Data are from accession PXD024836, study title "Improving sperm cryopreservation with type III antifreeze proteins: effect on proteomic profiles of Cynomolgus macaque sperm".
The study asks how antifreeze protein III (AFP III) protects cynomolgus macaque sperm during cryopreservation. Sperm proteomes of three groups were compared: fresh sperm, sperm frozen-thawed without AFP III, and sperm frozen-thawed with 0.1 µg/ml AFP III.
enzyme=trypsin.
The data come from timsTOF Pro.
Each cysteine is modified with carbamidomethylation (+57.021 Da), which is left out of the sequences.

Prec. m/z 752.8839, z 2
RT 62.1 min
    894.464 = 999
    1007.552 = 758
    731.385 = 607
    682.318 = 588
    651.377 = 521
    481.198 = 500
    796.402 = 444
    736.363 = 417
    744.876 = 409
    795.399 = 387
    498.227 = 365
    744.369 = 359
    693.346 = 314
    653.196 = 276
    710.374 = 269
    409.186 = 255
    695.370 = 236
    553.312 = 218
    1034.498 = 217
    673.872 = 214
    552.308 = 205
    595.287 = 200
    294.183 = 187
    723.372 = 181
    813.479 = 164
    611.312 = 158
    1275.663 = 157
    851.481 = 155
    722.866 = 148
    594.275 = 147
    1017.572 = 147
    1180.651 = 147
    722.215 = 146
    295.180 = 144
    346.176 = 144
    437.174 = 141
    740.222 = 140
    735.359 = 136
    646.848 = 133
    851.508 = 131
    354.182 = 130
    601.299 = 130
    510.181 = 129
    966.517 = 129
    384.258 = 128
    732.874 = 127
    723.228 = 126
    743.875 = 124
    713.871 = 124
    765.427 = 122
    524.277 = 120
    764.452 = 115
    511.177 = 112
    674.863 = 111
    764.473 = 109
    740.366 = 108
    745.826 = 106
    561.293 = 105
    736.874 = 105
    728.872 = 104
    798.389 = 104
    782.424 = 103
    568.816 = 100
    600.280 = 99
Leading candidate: DPNK(carb)LVLCEVFK
Conf.: 0.90
PTMs: carbamylation on K4; Molecular formula: C67H109N17O20S; Precursor mass error: -14.8 ppm; Cleavages seen: 7 of 11; Order taken from the database: N3-K4, C8-V10, F11-K12
Fragment annotation: {"294.18": "y2", "384.26": "K(carb)LV internal", "481.20": "b4-NH3", "498.23": "b4", "594.28": "b5-NH3", "611.31": "b5", "646.85": "y10++", "682.32": "y5", "693.35": "b6-NH3", "695.37": "y11++", "710.37": "b6", "743.88": "parent-H2O++", "744.37": "parent-NH3++", "744.88": "parent-NH3++ iso1", "795.40": "y6", "894.46": "y7", "1007.55": "y8", "1275.66": "y10-NH3"}